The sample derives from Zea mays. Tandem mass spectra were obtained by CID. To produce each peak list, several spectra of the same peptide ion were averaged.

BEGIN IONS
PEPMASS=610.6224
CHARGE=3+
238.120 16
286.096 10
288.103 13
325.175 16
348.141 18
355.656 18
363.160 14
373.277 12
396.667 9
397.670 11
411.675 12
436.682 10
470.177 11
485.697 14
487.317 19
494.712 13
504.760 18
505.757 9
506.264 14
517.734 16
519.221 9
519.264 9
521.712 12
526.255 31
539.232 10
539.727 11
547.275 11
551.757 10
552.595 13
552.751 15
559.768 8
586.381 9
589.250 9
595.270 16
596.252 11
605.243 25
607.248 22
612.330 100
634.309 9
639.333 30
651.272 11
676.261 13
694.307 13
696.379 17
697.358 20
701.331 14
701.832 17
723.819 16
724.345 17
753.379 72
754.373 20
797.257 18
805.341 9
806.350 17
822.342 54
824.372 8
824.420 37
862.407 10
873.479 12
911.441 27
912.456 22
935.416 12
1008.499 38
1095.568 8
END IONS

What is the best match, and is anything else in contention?
ASSHSHSQPSAGGLTSYR
Confidence in the match: 99%

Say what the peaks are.
mz,ion
753.379,y7
822.342,b8
1008.499,y10
824.420,y8
526.255,y4
639.333,y5
911.441,y9
607.248,b6
912.456,y9 13C
754.373,y7 13C
504.760,y10^2
696.379,y6
724.345,y14^2
494.712,b10-18^2
676.261,b7-18
411.675,b8^2
539.727,b11^2 13C
596.252,b13^2
539.232,b11^2
589.250,b6-18
559.768,y11-18^2

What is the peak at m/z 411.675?
For m/z 411.675, the assignment is b8^2: the first 8 residues (ASSHSHSQ), charge 2+.

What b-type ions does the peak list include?
b6, b8, b11 and b13.

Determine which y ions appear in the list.
y4, y5, y6, y7, y8, y9, y10 and y14.